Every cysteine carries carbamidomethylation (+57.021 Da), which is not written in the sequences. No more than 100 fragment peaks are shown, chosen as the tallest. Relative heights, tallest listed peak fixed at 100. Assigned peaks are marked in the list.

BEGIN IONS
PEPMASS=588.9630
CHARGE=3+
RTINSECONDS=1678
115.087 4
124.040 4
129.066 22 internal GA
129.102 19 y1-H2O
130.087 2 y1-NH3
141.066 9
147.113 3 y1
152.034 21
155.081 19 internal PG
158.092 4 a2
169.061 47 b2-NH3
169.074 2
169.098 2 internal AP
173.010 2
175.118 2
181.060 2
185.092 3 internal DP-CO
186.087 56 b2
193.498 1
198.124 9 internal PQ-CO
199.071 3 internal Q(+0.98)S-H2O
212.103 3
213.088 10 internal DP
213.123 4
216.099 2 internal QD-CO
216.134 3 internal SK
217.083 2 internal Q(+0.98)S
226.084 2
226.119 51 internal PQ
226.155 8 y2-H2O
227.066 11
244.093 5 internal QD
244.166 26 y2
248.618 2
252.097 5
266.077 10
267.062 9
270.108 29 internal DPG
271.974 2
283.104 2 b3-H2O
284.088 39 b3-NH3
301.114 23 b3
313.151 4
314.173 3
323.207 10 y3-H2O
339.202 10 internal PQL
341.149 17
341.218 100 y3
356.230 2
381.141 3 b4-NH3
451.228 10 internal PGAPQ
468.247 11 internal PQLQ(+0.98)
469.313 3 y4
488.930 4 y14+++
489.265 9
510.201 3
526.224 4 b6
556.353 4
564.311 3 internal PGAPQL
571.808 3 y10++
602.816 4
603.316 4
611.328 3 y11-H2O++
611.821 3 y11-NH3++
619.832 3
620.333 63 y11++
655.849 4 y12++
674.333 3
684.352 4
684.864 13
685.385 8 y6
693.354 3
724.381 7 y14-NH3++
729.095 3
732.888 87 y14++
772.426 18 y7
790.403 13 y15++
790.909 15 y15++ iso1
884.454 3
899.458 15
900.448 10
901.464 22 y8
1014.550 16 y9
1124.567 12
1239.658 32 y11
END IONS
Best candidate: GQDPGAPQLQ(+0.98)SESKPPK, probability 0.99
Precursor error: -1.0 ppm; Bonds covered: 13 of 16; Protein match: G patch domain-containing protein 4 (GPATCH4, Q5T3I0); Position in protein: 187-203; Residues the ladder does not order: G1-Q2, P4-G5, E12-S13

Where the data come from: The sample was taken from Homo sapiens. Proteins were proteolysed with trypsin. Spectra were acquired by HCD fragmentation.